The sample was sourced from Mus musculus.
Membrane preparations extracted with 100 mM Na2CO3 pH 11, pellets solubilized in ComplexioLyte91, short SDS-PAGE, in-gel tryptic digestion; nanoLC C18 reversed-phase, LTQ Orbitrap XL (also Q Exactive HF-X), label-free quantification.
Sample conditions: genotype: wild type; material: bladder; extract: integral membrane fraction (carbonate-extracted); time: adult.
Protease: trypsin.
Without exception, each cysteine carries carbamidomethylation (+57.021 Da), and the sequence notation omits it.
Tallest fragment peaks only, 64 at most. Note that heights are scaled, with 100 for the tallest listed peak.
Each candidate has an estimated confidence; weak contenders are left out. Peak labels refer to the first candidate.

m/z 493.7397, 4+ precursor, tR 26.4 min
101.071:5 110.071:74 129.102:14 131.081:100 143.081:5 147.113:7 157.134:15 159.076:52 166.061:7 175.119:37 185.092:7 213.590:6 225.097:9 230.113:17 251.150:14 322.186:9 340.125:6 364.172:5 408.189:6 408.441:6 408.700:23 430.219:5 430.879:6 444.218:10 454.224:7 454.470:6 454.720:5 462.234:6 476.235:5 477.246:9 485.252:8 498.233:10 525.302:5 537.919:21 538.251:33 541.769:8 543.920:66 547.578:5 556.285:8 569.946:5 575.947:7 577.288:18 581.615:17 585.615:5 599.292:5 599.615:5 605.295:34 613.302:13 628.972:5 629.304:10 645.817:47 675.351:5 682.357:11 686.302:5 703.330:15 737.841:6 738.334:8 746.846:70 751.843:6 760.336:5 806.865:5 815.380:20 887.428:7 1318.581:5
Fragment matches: 175.12 = y1 +R, 682.36 = y5, 477.25 = y7(2+) +RD, 541.77 = y8(2+) +E, 577.29 = y9(2+) +A, 645.82 = y10(2+) +H, 430.88 = y10(3+), 703.33 = y11(2+) +D, 746.85 = y12(2+) +S, 498.23 = y12(3+), 815.38 = y13(2+) +H, 543.92 = y13(3+), 581.62 = y14(3+) +L, 605.30 = y15(3+) +A, 454.22 = y15(4+), 628.97 = y16(3+) +A, 159.08 = b2 +SA, 230.11 = b3 +A, 737.84 = y12-H2O(2+), 738.33 = y12-NH3(2+), 806.87 = y13-NH3(2+), 131.08 = a2, 143.08 = AA internal, 225.10 = HS internal, 251.15 = LH internal, 322.19 = ALH internal, 340.13 = HSD internal, 101.07 = Q immonium, 110.07 = H immonium, 629.30 = y16(3+) iso1
Putative peptide: SAALHSDHAERDQEIHR
ID confidence: high
Competing matches: none close
Chemical formula: C80H126N30O29
Theoretical neutral mass: 1970.9307 Da
Precursor mass error: -0.5 ppm
Bonds covered: 12 of 16
From protein: Liprin-beta-2 (Ppfibp2, O35711)
Protein's organism: Mus musculus
Precursor neutral mass: 1970.930 Da